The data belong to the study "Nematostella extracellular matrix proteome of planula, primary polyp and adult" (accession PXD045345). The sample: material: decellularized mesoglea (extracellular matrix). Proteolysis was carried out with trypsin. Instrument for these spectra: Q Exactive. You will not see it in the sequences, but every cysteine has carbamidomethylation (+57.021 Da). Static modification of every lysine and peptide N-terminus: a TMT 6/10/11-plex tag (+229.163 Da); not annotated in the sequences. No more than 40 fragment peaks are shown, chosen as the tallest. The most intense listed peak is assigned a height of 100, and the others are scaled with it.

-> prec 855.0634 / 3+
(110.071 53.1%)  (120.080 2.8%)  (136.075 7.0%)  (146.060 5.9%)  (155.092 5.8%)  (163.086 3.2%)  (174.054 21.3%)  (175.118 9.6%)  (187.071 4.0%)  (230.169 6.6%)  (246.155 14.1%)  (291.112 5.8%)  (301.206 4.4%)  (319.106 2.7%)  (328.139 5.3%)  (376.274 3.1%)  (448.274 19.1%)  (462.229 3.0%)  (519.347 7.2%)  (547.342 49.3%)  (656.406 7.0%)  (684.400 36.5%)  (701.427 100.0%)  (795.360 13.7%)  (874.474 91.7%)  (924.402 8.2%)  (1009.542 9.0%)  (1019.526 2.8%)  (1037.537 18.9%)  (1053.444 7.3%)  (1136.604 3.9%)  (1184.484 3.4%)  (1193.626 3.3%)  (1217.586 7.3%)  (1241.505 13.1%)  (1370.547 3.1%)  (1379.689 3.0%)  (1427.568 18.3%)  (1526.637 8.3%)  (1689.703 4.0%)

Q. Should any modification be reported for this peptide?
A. Yes, the peptide carries oxidation to kynurenine on W5.

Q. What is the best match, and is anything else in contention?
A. {"AFVHW[Trp->Kynurenin]YVGEGMEEGEFSEAR": "90%"}

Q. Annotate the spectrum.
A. [(110.071, "Imm-H"), (120.080, "Imm-F"), (136.075, "Imm-Y"), (175.118, "y1"), (187.071, "internal-GE"), (230.169, "intact tag"), (246.155, "y2"), (301.206, "b1"), (328.139, "internal-HW[Trp->Kynurenin]"), (448.274, "b2"), (462.229, "y4"), (519.347, "a3"), (547.342, "b3"), (656.406, "a4"), (684.400, "b4"), (795.360, "y7"), (874.474, "b5"), (924.402, "y8"), (1009.542, "a6"), (1019.526, "b6-H2O"), (1037.537, "b6"), (1053.444, "y9"), (1136.604, "b7"), (1184.484, "y10"), (1193.626, "b8"), (1241.505, "y11"), (1370.547, "y12"), (1379.689, "b10"), (1427.568, "y13"), (1526.637, "y14"), (1689.703, "y15")]

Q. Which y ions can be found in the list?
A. y1, y2, y4, y7, y8, y9, y10, y11, y12, y13, y14 and y15.

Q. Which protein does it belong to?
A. Tubulin alpha chain (NEMVEDRAFT_v1g202466, A7RUT1), residues 403 to 422 (shared; other genes: 15).

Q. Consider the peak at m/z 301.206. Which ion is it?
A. m/z: 301.206 | Ion: b1 | Description: the first residue (A), charge 1+